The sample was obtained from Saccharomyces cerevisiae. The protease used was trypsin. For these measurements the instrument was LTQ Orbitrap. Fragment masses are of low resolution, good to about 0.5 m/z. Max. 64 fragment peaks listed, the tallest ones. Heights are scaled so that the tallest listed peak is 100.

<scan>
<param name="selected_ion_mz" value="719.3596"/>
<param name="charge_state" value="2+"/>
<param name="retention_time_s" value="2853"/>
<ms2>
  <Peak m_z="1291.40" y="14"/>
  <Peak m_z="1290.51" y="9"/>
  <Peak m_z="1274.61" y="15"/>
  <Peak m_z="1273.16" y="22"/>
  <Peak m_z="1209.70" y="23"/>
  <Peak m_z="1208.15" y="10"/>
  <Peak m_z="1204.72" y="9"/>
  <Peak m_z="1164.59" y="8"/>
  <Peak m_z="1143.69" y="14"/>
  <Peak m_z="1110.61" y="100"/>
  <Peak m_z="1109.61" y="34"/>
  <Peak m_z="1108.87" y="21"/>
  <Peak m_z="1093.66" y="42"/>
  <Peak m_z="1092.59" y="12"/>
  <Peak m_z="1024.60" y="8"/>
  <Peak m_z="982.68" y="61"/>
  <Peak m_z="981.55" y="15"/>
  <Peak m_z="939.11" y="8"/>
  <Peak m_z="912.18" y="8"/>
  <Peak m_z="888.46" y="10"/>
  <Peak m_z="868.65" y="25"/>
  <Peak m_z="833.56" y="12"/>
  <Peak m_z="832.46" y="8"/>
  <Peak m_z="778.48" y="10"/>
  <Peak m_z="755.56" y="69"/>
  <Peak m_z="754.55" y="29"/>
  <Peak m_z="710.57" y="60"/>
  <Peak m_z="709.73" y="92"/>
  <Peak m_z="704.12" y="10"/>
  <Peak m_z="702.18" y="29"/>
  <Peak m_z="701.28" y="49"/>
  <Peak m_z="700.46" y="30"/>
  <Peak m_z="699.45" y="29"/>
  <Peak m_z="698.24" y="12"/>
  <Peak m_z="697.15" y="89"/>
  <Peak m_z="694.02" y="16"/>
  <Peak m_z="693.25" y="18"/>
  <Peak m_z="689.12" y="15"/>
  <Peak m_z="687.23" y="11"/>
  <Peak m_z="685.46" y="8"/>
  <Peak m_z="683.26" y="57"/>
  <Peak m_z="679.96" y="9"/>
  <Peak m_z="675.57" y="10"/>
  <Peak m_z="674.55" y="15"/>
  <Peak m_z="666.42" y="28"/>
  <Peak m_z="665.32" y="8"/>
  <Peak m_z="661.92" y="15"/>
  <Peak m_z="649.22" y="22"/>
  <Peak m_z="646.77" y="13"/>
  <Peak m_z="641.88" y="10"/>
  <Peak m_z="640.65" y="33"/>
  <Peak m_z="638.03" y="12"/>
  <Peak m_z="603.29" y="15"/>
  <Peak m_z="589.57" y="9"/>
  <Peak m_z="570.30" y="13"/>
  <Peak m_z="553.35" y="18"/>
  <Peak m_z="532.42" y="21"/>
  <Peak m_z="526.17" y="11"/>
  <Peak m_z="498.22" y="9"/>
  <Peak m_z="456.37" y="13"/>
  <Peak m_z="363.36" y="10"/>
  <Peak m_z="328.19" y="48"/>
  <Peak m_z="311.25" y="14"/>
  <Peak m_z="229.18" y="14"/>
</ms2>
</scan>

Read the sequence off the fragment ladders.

The precursor ion (m/z 719.3596, charge 2+) has a neutral mass of 1436.705 Da.

y series, C-terminal end first, starting from the mass of water plus a proton (19.018):
y? 526.17: +507.15 = unidentified residues
y? 640.65: +114.48 = N
y? 755.56: +114.91 = D
y? 868.65: +113.09 = L/I
y? 982.68: +114.03 = N
y? 1110.61: +127.93 = K/Q
y? 1209.70: +99.09 = V
Step from the final y ion to the whole peptide (MH+): 228.01 = possibly D + L/I, or E + V, or M + P, or N + N (order not shown)

b-ion ladder, read starting at the N-terminus, from a single proton (1.007):
b2 229.18: +228.17 = possibly D + L/I, or E + V, or M + P, or N + N (order not shown)
b3 328.19: +99.01 = V
b4 456.37: +128.18 = K/Q
b5 570.30: +113.93 = N
b6 683.26: +112.96 = L/I

From these steps alone: <228.17>V(K/Q)NLDN<507.15>. Leu and Ile weigh the same, so both are written L.

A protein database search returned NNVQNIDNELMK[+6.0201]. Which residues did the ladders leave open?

228.17: NN, 228.086 by calculation
507.15: ELMK[+6.0201], 507.282 by calculation
Peptide mass: 1436.703 Da (calculated).

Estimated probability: 0.99
Ions assigned:
ion	m/z
y4	526.17
y5	640.65
y6	755.56
y7	868.65
y8	982.68
y9	1110.61
y10	1209.70
b2	229.18
b3	328.19
b4	456.37
b5	570.30
b6	683.26
y9-H2O	1092.59
b3-NH3	311.25
b5-NH3	553.35
b6-H2O	665.32
b6-NH3	666.42
b9-NH3	1024.60